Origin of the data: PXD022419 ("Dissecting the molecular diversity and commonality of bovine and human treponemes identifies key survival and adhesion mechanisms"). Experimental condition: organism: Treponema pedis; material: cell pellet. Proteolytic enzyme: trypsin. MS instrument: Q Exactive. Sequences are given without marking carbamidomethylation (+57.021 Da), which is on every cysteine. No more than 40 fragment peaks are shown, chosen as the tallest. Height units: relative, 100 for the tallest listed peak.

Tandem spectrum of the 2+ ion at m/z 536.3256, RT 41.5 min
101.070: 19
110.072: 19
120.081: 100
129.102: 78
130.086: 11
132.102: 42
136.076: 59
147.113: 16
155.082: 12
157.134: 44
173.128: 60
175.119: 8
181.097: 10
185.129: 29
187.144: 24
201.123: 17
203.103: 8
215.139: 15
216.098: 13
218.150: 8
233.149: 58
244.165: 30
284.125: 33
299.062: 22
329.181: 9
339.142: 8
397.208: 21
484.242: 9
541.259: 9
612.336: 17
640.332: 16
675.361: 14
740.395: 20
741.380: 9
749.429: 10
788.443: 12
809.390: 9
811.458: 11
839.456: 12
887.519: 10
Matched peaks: [(147.11, "y1"), (218.15, "y2"), (675.36, "y6"), (788.44, "y7"), (887.52, "y8"), (185.13, "b2"), (129.10, "y1-H2O"), (130.09, "y1-NH3"), (201.12, "y2-NH3"), (329.18, "y3-H2O"), (157.13, "a2"), (101.07, "imm(Q)")]
Call: AIVLSQLEAK
Match probability: 99%
Other possibilities: none in contention
Formula: C48H86N12O15; Theoretical neutral mass: 1070.6336 Da; Error: +2.9 ppm; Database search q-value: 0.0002; Protein match: Flagellar motor switch protein FliG (TPE_2792, S6A9B1); Measured neutral mass: 1070.637 Da; Residues whose order the peaks leave open: A1-I2, S5-E8